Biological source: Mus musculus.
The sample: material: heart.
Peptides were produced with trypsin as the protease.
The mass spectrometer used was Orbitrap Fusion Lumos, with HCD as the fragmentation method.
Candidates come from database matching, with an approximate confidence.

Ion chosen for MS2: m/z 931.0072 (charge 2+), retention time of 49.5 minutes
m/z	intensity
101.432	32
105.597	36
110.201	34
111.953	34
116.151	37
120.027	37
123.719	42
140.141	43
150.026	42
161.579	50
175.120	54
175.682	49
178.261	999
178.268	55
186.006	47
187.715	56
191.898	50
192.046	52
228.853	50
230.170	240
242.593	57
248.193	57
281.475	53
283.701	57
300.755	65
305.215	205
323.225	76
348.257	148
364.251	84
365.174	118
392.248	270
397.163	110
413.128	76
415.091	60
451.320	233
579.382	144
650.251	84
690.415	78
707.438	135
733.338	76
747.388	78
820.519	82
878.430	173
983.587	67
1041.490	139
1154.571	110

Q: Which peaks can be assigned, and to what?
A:
451.320,y1
579.382,y2
707.438,y3
820.519,y4
983.587,y5
392.248,b1
747.388,b4
878.430,b5
1041.490,b6
1154.571,b7
690.415,y3-NH3
364.251,a1
650.251,internal PEEMY
305.215,whole tag

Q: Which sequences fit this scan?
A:
* [+304.2071]-SPEEMYIQQK[+304.2071], secure, 99%

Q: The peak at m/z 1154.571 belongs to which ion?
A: m/z 1154.571 = b7; the first 7 residues (SPEEMYI), charge 1+.

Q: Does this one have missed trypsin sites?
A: None.